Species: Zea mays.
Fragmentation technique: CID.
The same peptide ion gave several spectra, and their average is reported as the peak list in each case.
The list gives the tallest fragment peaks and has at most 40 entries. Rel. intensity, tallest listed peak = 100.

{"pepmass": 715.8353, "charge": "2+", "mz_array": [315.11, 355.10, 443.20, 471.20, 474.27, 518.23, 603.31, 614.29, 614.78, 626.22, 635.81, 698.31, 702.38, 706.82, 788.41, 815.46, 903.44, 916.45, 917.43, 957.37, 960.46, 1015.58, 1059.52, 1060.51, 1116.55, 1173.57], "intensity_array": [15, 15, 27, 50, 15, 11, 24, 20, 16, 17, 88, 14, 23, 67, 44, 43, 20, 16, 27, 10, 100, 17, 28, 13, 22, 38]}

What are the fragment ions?
b3+ at 315.11 | a5+ at 443.20 | b5+ at 471.20 | y3+ at 474.27 | y12++ at 635.81 | precursor-H2O++ at 706.82 | y6+ at 788.41 | y7+ at 903.44 | b10+ at 957.37 | y8+ at 960.46 | y9+ at 1059.52 | y9+ isotope at 1060.51 | y10+ at 1116.55 | y11+ at 1173.57

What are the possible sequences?
C[Carbamidomethyl]PGGVGDAGWWLR
Conf.: 0.99
Other candidates: none

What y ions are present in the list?
y3, y6, y7, y8, y9, y10, y11 and y12.

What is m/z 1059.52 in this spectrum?
The identity of the m/z 1059.52 peak is y9+: the last 9 residues (VGDAGWWLR), charge 1+.